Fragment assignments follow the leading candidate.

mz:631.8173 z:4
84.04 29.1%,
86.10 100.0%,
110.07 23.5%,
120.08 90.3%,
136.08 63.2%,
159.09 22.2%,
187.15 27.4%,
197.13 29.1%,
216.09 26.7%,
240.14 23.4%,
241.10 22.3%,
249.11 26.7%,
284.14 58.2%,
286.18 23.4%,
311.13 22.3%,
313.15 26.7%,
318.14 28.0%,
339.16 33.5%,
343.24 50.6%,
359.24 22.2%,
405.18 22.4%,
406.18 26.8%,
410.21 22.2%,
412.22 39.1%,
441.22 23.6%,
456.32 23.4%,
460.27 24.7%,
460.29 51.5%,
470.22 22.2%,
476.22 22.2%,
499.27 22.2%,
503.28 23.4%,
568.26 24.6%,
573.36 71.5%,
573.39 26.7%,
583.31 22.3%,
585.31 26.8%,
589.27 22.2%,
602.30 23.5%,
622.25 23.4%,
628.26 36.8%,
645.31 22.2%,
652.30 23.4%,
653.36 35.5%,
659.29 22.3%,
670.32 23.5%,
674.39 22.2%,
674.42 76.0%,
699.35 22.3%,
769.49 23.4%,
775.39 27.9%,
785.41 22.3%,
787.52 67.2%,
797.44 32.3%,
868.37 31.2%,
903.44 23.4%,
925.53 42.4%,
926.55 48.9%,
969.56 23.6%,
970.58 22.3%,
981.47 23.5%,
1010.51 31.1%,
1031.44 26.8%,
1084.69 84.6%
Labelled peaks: [(359.24, "y3+"), (460.29, "y4+"), (674.42, "y6+"), (787.52, "y7+"), (1084.69, "y10+"), (405.18, "b3+"), (476.22, "b4+"), (769.49, "y7-H2O+"), (970.58, "y9-NH3+"), (286.18, "int(LTA)"), (86.10, "immonium L/I"), (120.08, "immonium F"), (136.08, "immonium Y")]
Candidate: FEQAFYTYDTSSPSILTLTAIR (0.90)
PTMs: none
Precursor neutral mass: 2523.240 Da

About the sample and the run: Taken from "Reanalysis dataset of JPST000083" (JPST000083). Biological source: Homo sapiens. Sample details: strain: 414C2 induced pluripotent stem cell line; material: cells. Protease used: trypsin. Which instrument? TripleTOF 5600.